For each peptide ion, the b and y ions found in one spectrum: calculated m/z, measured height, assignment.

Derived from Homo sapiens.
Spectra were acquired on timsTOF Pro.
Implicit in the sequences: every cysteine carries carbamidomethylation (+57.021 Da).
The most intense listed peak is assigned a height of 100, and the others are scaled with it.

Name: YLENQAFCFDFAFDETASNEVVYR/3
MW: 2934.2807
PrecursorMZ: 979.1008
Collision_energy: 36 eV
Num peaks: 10
406.197 83 b3
437.251 42 y3
469.241 37 y8^2+
536.319 55 y4
648.299 17 b5
719.336 48 b6
779.405 84 y6
866.404 100 b7
866.437 15 y7
937.474 17 y8

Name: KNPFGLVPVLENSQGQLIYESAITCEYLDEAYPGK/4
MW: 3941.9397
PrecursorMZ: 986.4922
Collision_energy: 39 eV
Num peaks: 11
301.187 69 y3
464.250 64 y4
544.288 100 b5
657.372 32 b6
698.385 93 b13^2+
756.440 89 b7
779.357 14 y7
892.441 35 y8
952.561 15 b9
1249.668 15 b23^2+
1445.625 58 y12

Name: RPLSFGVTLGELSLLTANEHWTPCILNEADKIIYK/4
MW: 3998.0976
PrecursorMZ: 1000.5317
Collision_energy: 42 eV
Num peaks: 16
514.798 82 b10^2+
579.319 89 b11^2+
603.840 48 y10^2+
635.861 75 b12^2+
658.367 71 b6
788.924 18 y13^2+
792.461 100 b15^2+
858.483 66 b8
932.487 34 y15^2+
979.546 18 y8
1000.047 69 b19^2+
1001.017 52 y16^2+
1028.589 16 b10
1158.078 74 y19^2+
1212.140 39 b22^2+
1265.144 77 y21^2+

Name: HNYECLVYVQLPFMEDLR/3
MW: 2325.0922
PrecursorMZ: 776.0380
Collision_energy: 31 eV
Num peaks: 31
252.109 21 b2
288.203 11 y2
352.626 22 b5^2+
403.230 24 y3
405.694 5 y6^2+
409.169 36 b6^2+
415.172 17 b3
454.221 35 y7^2+
458.703 39 b7^2+
510.763 29 y8^2+
532.273 5 y4
540.234 94 b8^2+
544.215 18 b4
574.792 26 y9^2+
589.769 38 b9^2+
624.326 23 y10^2+
653.798 24 b10^2+
663.313 25 y5
704.246 8 b5
710.340 39 b11^2+
755.392 8 y12^2+
810.381 21 y6
817.330 25 b6
907.434 100 y7
916.398 40 b7
1020.518 26 y8
1079.462 18 b8
1148.577 9 y9
1178.530 18 b9
1247.645 16 y10
1306.589 9 b10

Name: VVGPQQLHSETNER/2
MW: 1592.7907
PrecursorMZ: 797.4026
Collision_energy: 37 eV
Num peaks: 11
304.162 36 y2
481.277 33 b5
609.336 60 b6
648.295 100 y5
735.327 14 y6
859.478 14 b8
872.386 13 y7
946.510 26 b9
985.470 12 y8
1075.553 33 b10
1113.528 33 y9

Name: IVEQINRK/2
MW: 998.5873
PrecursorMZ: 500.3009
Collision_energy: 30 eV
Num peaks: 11
303.214 35 y2
342.202 13 b3
417.257 19 y3
470.261 5 b4
530.341 15 y4
583.345 5 b5
658.399 78 y5
697.388 21 b6
787.442 100 y6
853.489 15 b7
886.510 39 y7